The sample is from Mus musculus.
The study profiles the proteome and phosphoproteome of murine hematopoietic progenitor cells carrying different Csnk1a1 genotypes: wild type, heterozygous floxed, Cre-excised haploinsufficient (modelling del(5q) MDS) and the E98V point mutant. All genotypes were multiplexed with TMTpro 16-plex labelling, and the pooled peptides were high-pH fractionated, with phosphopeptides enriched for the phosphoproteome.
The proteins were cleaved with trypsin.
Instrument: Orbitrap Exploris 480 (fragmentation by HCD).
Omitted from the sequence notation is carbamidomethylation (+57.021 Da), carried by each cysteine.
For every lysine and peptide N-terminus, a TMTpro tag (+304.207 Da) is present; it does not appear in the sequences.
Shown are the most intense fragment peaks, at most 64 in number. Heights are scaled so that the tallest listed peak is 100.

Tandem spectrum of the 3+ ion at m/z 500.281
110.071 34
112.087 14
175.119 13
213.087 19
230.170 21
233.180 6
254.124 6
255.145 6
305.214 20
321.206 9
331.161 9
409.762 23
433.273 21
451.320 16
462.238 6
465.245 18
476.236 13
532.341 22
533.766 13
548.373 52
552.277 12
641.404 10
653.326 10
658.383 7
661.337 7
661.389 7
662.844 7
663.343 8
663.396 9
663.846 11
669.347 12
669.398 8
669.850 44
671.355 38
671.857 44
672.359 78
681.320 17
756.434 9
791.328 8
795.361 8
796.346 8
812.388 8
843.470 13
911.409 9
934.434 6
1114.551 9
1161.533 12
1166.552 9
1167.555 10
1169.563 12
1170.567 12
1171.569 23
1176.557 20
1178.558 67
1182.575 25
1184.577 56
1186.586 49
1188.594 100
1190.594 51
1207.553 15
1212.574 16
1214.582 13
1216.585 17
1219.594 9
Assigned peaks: 451.320: y(1) +K, 548.373: y(2) +P, 409.762: y(4)++ +NR, 465.245: b(1) +C, 552.277: b(2) +S, 681.320: b(3) +E, 795.361: b(4) +N, 476.236: b(5)++ +R, 934.434: b(5)-NH3, 653.326: a(3), 112.087: imm(R-NH3), 305.214: cleaved tag
Ranking:
- CSENRPK | 0.90
Mods: only the fixed ones; Calculated mass: 1497.8219 Da; Bonds covered: 6 of 6; Source protein: High mobility group protein B2 (Hmgb2, P30681); Location: 106-112; Organism: Mus musculus; Neutral mass: 1497.821 Da; Residues whose order the peaks leave open: none